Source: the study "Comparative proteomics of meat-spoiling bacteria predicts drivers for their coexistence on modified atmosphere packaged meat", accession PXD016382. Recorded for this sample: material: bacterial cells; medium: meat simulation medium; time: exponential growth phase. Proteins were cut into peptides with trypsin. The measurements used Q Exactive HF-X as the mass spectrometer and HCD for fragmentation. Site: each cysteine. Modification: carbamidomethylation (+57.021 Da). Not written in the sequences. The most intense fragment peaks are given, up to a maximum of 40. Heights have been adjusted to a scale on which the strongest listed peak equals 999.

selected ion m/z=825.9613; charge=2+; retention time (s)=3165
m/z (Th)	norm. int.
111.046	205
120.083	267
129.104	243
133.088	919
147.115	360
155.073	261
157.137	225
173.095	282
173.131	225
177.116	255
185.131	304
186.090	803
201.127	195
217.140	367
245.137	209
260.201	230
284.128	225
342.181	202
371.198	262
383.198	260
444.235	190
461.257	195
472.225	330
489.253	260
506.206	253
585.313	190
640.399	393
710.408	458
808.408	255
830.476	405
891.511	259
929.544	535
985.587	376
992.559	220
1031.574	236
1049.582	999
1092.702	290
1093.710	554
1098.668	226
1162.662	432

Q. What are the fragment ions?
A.
y1: 147.115
y2: 260.201
y9: 891.511
y10: 992.559
y11: 1049.582
y12: 1162.662
b2: 186.090
b4: 342.181
b5: 489.253
y1-H2O: 129.104
y11-CH4SO: 985.587
y11-H2O: 1031.574
y12-CH4SO: 1098.668
b5-NH3: 472.225
b6-NH3: 585.313
a5: 461.257
Imm-F: 120.083

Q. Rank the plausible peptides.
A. ANVGFIGTGVM[+15.9949]GTGIIK, probability 99%

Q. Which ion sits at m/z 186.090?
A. Peak m/z 186.090 -> b2: the first 2 residues (AN), charge 1+.

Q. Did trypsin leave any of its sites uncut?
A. Missed cleavages: none.

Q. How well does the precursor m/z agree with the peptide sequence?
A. Using the theoretical m/z of 825.9478, one obtains an error of +16.3 ppm.

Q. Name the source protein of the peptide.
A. Beta-hydroxyacid dehydrogenase (Acts on 3-hydroxypropionate with NADP) (ohaC, A0A1D2LZN7, Brochothrix thermosphacta), residues 2 to 18.